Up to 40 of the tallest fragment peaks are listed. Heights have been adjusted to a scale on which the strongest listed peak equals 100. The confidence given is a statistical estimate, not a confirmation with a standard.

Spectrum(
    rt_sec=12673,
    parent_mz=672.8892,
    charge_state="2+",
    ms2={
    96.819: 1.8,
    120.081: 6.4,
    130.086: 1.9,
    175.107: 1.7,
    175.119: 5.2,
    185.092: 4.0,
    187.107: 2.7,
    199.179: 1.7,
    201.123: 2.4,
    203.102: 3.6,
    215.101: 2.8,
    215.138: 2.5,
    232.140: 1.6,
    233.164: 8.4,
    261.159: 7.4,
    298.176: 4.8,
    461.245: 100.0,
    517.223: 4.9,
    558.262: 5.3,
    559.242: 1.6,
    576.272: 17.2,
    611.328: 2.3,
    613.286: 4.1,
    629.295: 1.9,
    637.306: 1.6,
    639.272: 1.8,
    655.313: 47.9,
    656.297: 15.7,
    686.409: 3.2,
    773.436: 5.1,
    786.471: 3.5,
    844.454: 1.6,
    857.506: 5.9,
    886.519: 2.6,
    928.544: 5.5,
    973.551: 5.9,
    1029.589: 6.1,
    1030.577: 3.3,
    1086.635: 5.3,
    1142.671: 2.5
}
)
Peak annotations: 786.471 is y7+; 857.506 is y8+ +A; 928.544 is y9+ +A; 1029.589 is y10+ +T; 1142.671 is y11+ +L; 203.102 is b2+ +TT; 130.086 is y1-NH3+; 201.123 is y2-NH3+; 185.092 is b2-H2O+; 298.176 is b3-H2O+; 175.107 is a2+
Call: TTLTAAIT[+27.9949]NVLAK (long shot); or TTLTAAITNVLAK[+27.9949] (long shot)
Neutral mass: 1343.764 Da

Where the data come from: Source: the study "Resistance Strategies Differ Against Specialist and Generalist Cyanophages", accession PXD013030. Experimental condition: organism: Synechococcus; treatment: uninfected. Peptides were produced with trypsin as the protease. Tandem mass spectra were obtained on Q Exactive by means of HCD fragmentation.